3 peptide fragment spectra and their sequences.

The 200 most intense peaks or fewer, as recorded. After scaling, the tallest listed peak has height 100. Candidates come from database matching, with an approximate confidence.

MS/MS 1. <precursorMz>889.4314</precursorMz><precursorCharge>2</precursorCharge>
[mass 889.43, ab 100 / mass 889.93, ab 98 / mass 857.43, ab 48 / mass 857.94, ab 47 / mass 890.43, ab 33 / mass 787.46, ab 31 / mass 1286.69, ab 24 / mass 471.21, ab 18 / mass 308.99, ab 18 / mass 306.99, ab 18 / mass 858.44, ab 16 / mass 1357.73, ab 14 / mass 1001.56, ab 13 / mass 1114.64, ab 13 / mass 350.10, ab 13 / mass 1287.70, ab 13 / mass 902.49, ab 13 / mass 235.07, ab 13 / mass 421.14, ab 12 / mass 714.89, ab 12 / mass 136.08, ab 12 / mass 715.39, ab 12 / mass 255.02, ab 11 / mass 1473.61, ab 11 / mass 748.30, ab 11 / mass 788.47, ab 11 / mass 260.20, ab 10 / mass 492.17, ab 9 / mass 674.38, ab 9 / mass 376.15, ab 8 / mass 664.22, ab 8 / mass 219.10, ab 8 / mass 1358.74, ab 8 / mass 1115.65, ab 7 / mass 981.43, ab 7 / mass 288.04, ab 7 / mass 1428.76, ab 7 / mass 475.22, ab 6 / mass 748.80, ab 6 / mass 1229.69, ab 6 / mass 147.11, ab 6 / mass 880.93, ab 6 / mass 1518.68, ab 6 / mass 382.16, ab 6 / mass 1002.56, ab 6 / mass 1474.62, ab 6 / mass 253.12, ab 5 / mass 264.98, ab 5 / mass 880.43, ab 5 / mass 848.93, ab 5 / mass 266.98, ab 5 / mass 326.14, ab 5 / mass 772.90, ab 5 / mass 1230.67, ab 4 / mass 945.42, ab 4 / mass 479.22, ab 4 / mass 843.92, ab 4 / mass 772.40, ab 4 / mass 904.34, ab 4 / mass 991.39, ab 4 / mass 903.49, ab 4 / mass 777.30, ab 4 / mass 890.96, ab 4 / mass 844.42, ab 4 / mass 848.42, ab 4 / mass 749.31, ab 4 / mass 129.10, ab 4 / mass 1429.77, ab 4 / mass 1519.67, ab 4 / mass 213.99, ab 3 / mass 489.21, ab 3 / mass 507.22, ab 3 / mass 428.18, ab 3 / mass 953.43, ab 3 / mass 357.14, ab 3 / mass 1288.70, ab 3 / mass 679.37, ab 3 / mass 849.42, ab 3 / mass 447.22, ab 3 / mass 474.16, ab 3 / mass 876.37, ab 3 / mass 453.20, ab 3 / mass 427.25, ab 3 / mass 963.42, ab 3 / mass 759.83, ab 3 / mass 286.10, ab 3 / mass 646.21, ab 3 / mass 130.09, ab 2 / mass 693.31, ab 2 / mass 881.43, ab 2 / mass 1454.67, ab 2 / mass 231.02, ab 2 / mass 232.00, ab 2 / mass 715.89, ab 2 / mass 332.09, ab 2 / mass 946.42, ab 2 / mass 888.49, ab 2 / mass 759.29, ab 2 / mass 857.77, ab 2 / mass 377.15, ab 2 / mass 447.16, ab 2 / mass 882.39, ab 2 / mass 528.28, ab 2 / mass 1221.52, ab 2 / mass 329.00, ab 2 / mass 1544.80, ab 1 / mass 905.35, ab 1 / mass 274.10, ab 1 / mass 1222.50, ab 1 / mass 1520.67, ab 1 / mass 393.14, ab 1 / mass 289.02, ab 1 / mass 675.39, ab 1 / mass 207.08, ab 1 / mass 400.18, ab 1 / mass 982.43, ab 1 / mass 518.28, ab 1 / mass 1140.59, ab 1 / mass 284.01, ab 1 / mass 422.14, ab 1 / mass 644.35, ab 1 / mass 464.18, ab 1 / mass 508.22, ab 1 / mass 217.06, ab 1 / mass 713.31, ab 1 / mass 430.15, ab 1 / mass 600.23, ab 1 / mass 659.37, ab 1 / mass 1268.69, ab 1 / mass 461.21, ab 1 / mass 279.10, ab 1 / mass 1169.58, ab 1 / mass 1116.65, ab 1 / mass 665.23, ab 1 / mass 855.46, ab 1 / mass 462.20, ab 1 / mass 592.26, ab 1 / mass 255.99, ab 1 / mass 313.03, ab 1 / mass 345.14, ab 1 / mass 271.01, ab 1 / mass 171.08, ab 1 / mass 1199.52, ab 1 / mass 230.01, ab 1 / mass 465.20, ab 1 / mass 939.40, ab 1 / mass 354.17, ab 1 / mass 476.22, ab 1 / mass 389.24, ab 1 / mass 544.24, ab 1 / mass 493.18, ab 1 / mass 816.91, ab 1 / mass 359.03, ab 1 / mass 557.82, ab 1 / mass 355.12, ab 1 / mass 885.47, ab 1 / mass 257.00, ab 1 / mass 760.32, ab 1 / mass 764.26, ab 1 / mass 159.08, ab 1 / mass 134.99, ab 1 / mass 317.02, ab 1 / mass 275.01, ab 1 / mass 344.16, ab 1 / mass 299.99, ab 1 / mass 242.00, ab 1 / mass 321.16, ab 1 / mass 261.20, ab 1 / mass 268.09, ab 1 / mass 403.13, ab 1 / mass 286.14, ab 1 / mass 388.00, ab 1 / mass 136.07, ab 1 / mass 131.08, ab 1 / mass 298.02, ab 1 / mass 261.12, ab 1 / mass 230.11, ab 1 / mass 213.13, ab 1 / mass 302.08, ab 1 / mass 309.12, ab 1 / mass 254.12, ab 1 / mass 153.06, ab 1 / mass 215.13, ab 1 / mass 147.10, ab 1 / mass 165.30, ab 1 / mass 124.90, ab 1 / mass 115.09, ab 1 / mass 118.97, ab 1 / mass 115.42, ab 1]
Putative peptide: M[Oxidation]SDAAGDIVDIREEIK
Certainty: confident, 99%
Chemical formula: C73H124N20O29S; Error: -4.6 ppm; Bonds covered: 13 of 15
Peaks accounted for: 129.10 -> y1-H2O, 130.09 -> y1-NH3, 147.11 -> y1, 171.08 -> b2-CH4SO, 207.08 -> a2, 217.06 -> b2-H2O, 235.07 -> b2, 260.20 -> y2, 261.20 -> y2 iso1, 274.10 -> int(SDA), 286.10 -> b3-CH4SO, 286.14 -> int(GDI), 332.09 -> b3-H2O, 345.14 -> int(SDAA), 350.10 -> b3, 357.14 -> b4-CH4SO, 389.24 -> y3, 393.14 -> a4, 403.13 -> b4-H2O, 421.14 -> b4, 422.14 -> b4 iso1, 428.18 -> b5-CH4SO, 464.18 -> a5, 474.16 -> b5-H2O, 492.17 -> b5, 493.18 -> b5 iso1, 518.28 -> y4, 528.28 -> int(IREE), 646.21 -> b7-H2O, 664.22 -> b7, 665.23 -> b7 iso1, 674.38 -> y5, 675.39 -> y5 iso1, 679.37 -> y12^2+, 713.31 -> b8-CH4SO, 714.89 -> y13^2+, 715.39 -> y13^2+ iso1, 715.89 -> y13^2+ iso2, 749.31 -> a8, 759.29 -> b8-H2O, 759.83 -> b14^2+, 772.40 -> y14^2+, 772.90 -> y14^2+ iso1, 777.30 -> b8, 787.46 -> y6, 788.47 -> y6 iso1, 857.43 -> precursor-CH4SO^2+, 857.94 -> precursor-CH4SO^2+ iso1, 858.44 -> precursor-CH4SO^2+ iso2, 876.37 -> b9, 880.43 -> precursor-H2O^2+, 880.93 -> precursor-H2O^2+ iso1, 881.43 -> precursor-H2O^2+ iso2, 885.47 -> y7-NH3, 889.43 -> precursor^2+, 889.93 -> precursor^2+ iso1, 890.43 -> precursor^2+ iso2, 902.49 -> y7, 903.49 -> y7 iso1, 1001.56 -> y8, 1002.56 -> y8 iso1, 1114.64 -> y9, 1115.65 -> y9 iso1, 1116.65 -> y9 iso2, 1268.69 -> y11-H2O, 1286.69 -> y11, 1287.70 -> y11 iso1, 1288.70 -> y11 iso2, 1357.73 -> y12, 1358.74 -> y12 iso1, 1428.76 -> y13, 1429.77 -> y13 iso1, 1454.67 -> b14-CH4SO

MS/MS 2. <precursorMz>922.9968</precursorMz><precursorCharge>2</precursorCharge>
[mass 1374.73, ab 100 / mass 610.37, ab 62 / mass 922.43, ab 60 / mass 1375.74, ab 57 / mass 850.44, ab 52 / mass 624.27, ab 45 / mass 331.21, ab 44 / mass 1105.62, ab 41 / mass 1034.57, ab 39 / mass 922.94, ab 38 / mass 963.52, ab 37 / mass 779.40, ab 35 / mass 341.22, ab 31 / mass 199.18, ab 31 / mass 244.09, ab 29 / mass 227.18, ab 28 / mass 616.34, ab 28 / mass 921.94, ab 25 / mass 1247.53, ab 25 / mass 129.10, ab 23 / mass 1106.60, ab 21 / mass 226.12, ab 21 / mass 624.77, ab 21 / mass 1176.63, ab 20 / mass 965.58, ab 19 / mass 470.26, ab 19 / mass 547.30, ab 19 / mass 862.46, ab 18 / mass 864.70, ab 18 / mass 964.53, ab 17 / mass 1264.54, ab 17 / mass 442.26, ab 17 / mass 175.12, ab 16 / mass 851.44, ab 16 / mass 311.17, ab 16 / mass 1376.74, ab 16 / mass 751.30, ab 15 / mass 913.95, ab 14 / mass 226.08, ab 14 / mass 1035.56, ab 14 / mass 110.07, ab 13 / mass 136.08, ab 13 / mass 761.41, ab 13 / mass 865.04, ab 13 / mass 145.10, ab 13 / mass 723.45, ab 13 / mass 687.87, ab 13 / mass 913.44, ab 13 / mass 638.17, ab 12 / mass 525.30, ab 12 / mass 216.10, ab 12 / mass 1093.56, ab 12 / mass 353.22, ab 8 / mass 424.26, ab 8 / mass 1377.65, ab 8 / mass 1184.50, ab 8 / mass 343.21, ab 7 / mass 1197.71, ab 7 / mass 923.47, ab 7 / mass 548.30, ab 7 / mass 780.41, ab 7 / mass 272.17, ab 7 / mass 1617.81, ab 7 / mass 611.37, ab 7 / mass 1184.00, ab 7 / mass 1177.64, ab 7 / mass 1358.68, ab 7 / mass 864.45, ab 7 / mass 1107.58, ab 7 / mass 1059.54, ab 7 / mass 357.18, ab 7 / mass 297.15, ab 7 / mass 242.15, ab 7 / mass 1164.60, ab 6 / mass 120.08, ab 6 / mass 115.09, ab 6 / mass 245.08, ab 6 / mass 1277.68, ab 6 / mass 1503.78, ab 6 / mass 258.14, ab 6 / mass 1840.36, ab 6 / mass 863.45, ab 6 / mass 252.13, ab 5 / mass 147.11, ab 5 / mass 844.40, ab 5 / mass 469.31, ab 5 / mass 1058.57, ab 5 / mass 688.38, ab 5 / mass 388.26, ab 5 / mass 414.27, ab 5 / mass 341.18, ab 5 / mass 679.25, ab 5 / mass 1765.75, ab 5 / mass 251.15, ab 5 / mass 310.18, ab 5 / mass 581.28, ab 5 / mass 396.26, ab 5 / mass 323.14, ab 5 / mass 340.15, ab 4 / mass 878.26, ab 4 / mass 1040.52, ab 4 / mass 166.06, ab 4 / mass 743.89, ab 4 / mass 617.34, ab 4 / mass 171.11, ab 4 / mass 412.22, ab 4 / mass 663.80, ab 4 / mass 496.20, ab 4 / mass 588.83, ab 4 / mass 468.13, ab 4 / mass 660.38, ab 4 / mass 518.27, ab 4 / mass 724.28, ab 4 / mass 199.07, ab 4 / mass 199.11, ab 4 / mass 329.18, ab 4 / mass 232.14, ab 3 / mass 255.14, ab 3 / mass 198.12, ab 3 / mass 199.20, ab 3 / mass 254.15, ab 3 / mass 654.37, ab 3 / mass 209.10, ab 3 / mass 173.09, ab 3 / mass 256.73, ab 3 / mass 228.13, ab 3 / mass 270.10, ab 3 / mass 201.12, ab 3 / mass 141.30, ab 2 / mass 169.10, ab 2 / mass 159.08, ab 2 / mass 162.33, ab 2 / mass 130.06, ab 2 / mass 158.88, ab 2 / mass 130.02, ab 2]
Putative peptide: IINEPTAAAIAYGLDRR isolated at M+1
Certainty: fairly confident, 90%
Chemical formula: C81H134N24O25; Bonds covered: 12 of 16
Peaks accounted for: 136.08 -> imm. Y, 145.10 -> int(TA-CO), 171.11 -> int(GL), 173.09 -> int(TA), 175.12 -> y1, 199.11 -> int(PT), 199.18 -> a2, 216.10 -> int(NE-CO), 226.08 -> int(NE-H2O), 227.18 -> b2, 244.09 -> int(NE), 341.22 -> b3, 357.18 -> int(INE), 442.26 -> a4, 470.26 -> b4, 588.83 -> y11^2+, 616.34 -> y5, 687.87 -> y13^2+, 688.38 -> y13^2+ iso1, 743.89 -> y14-NH3^2+, 761.41 -> y6-H2O, 779.40 -> y6, 780.41 -> y6 iso1, 850.44 -> y7, 851.44 -> y7 iso1, 863.45 -> b9-H2O, 864.45 -> b9-NH3, 963.52 -> y8, 964.53 -> y8 iso1, 1034.57 -> y9, 1035.56 -> y9 iso1, 1105.62 -> y10, 1176.63 -> y11, 1177.64 -> y11 iso1, 1277.68 -> y12, 1374.73 -> y13, 1375.74 -> y13 iso1, 1376.74 -> y13 iso2, 1503.78 -> y14, 1617.81 -> y15

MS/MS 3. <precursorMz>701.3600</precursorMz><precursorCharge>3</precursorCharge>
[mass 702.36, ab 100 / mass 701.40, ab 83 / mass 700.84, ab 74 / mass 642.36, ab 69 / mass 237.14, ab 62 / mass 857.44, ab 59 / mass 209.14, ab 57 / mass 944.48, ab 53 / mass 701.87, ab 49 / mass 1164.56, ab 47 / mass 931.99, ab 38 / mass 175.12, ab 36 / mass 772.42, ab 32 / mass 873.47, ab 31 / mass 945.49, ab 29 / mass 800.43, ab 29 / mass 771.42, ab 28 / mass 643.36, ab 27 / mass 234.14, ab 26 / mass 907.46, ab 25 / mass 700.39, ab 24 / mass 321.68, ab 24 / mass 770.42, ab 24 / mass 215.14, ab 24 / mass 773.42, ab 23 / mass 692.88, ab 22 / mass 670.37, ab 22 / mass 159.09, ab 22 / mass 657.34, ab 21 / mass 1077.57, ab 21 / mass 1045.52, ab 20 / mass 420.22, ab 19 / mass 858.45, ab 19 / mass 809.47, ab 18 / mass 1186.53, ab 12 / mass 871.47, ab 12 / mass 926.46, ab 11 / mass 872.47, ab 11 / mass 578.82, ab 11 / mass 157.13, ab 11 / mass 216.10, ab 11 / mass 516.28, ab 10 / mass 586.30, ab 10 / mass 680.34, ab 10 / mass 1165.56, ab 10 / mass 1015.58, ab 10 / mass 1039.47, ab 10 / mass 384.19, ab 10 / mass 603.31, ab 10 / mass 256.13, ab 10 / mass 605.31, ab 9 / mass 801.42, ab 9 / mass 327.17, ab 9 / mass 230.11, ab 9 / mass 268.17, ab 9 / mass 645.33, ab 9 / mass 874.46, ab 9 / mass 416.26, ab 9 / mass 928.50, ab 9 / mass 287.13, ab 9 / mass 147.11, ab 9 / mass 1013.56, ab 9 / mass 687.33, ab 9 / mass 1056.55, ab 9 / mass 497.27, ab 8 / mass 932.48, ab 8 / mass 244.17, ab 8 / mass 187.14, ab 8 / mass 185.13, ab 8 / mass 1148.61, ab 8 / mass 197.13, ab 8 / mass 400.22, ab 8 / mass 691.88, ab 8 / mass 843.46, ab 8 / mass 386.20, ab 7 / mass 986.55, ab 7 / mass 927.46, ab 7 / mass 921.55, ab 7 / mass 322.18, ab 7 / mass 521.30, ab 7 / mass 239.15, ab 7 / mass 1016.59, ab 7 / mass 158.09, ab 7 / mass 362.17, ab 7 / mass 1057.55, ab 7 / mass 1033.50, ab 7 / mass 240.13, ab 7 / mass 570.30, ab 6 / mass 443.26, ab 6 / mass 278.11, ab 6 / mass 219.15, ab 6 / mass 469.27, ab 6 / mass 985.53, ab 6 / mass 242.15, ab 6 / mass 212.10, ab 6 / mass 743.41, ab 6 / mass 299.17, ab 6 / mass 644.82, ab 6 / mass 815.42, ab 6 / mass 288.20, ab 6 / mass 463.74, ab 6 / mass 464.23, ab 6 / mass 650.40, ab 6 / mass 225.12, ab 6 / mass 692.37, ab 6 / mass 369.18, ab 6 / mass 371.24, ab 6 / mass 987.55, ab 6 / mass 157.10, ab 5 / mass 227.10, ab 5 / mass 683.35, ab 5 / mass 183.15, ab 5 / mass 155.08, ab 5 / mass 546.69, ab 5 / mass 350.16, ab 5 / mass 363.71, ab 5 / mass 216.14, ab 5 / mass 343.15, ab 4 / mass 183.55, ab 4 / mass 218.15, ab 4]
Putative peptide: KEAAWAITNATSGGTPEQIR isolated at M+1
Certainty: fairly confident, 90%
Chemical formula: C90H145N27O31; Bonds covered: 14 of 19
Peaks accounted for: 158.09 -> y1-NH3, 159.09 -> imm. W, 175.12 -> y1, 216.10 -> int(GGT), 240.13 -> b2-H2O, 256.13 -> int(GTP), 287.13 -> int(TNA), 288.20 -> y2, 321.68 -> y5^2+, 322.18 -> y5^2+ iso1, 400.22 -> b4, 416.26 -> y3, 420.22 -> y8-H2O^2+, 463.74 -> y9-H2O^2+, 570.30 -> b11-H2O^2+, 586.30 -> b5, 642.36 -> y5, 643.36 -> y5 iso1, 657.34 -> b6, 743.41 -> y6, 770.42 -> b7, 771.42 -> b7 iso1, 800.43 -> y7, 801.42 -> y7 iso1, 857.44 -> y8, 858.45 -> y8 iso1, 871.47 -> b8, 926.46 -> y9-H2O, 927.46 -> y9-H2O iso1, 944.48 -> y9, 945.49 -> y9 iso1, 1045.52 -> y10, 1056.55 -> b10, 1057.55 -> b10 iso1

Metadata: The sample was prepared from Homo sapiens. The digest was prepared with trypsin. Fragmentation type: HCD.